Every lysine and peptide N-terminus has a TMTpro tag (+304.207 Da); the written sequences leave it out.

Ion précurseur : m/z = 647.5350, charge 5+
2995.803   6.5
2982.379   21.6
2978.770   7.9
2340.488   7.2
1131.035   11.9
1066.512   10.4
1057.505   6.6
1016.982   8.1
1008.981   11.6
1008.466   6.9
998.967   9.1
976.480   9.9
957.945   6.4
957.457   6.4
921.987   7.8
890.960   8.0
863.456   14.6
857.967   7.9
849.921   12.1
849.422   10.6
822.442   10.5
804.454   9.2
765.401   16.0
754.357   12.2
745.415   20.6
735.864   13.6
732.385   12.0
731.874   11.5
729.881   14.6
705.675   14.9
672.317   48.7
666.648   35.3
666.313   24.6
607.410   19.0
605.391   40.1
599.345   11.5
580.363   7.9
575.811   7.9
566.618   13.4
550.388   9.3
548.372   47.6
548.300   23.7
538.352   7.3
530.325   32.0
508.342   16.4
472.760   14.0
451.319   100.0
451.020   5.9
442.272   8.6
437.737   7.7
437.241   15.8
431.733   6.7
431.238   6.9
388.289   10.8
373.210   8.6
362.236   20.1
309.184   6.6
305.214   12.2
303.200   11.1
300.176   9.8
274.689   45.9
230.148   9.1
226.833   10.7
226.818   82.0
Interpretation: HYHFNDTLHLDM(ox)STVEPSLAGPK (highly likely)
Mods: oxidation on M12 | Elemental formula: C132[13C]14H223N33[15N]4O43S | Calculated monoisotopic mass: 3232.6472 Da | Share of listed intensity explained: 35% | Cleavages seen: 8 of 22 | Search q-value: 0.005 | Protein match: Aconitate hydratase (acnA, Q6MIH9) | Organism: Bdellovibrio bacteriovorus | Residues whose order the peaks leave open: Y2-D11, M12-T14, P17-A20
Fragment assignments:
451.319,y1
548.372,y2
274.689,y2²⁺
605.391,y3
566.618,b11³⁺
305.214,whole tag
754.357,b16³⁺
849.921,b11²⁺+i
1131.035,b16²⁺
303.200,y3²⁺
849.422,b11²⁺
1066.512,b15²⁺
442.272,b1
1016.982,b14²⁺
1008.466,b14-NH3²⁺
1057.505,b15-H2O²⁺
957.457,b13-H2O²⁺
957.945,b13-NH3²⁺

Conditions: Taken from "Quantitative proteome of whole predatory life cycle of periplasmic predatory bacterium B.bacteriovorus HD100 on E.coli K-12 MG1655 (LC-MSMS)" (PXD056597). Sample from Bdellovibrio bacteriovorus HD100. Sample details: strain: HD100 and K-12 MG1655; material: cell pellet; genotype: wild type; medium: Ca/HEPES buffer. The digest was prepared with trypsin. The peptides were measured on Orbitrap Fusion Lumos.